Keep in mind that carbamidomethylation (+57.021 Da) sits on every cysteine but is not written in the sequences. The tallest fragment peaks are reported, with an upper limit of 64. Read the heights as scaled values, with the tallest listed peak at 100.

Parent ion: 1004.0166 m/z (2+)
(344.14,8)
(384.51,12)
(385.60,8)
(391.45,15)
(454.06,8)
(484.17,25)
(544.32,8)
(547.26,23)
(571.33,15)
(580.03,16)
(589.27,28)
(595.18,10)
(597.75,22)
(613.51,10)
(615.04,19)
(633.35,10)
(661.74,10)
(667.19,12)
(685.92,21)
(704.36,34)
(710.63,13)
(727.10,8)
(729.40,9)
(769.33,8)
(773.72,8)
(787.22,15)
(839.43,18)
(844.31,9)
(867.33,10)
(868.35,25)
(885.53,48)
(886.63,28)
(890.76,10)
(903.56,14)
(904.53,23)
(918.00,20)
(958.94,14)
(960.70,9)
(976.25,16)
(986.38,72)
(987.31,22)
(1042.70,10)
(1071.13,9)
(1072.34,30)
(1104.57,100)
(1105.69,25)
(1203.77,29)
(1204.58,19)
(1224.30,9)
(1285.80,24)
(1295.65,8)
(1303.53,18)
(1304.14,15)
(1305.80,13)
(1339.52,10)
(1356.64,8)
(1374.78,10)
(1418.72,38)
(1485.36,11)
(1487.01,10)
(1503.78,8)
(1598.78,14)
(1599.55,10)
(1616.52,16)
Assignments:
633.35  y5
704.36  y6
1104.57  y9
1203.77  y10
1418.72  y12
589.27  b6
903.56  b9
1303.53  b12
1374.78  b13
1503.78  b14
571.33  b6-H2O
787.22  b8-NH3
885.53  b9-H2O
1356.64  b13-H2O
1598.78  b15-H2O
886.63  b9-H2O isotope
1105.69  y9 isotope
Proposed sequence: GGTFLLNTVWDVAELDEK (0.90)
Chemical formula: C91H139N21O30
Monoisotopic mass: 2005.9997 Da
Precursor error: +9.4 ppm
Matched intensity: 38%
Backbone bonds with an ion: 6 of 17
Species: Acetobacterium wieringae
Neutral mass: 2006.019 Da

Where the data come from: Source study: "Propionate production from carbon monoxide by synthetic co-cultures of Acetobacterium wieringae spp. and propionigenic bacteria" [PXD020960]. Species listed for the study: Acetobacterium wieringae and Anaerotignum neopropionicum DSM 3847. Protein cleavage by trypsin. The mass spectrometer used was LTQ Orbitrap, with CID as the fragmentation method. Expect fragment mass errors of up to 0.5 m/z.